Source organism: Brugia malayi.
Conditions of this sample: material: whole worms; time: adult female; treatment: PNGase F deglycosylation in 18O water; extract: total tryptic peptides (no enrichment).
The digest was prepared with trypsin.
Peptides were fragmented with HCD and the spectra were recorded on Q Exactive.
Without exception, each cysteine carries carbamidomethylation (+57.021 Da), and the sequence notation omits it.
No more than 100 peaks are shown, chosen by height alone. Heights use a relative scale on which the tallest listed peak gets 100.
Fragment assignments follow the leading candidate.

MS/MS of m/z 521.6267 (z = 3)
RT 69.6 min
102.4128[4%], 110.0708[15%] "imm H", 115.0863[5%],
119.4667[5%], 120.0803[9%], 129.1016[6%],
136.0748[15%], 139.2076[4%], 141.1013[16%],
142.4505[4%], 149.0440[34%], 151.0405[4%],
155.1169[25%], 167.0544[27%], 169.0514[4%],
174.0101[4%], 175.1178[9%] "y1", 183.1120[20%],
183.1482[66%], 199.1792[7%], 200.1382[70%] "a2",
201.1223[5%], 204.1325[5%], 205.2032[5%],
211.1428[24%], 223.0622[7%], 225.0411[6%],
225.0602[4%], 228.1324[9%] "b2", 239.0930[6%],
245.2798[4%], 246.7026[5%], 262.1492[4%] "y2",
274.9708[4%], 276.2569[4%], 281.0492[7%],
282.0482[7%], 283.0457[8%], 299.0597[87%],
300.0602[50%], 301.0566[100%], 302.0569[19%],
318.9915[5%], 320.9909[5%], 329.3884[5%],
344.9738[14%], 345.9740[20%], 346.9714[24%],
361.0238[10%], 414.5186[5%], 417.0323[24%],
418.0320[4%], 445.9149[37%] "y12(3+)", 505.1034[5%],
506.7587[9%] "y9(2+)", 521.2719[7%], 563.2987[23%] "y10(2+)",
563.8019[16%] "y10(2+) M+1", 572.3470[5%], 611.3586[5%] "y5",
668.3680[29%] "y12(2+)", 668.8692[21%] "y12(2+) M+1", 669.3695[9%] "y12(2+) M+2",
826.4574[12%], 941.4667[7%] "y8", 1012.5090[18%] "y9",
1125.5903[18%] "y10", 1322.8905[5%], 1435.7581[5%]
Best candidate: NIPILADTNHVISR (prob. 99%)
Modified residues: none
Calculated mass: 1561.8576 Da
Error: +0.4 ppm
Explained intensity: 28%
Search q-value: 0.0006
Precursor neutral mass: 1561.858 Da
Specificity: one end was not made by the enzyme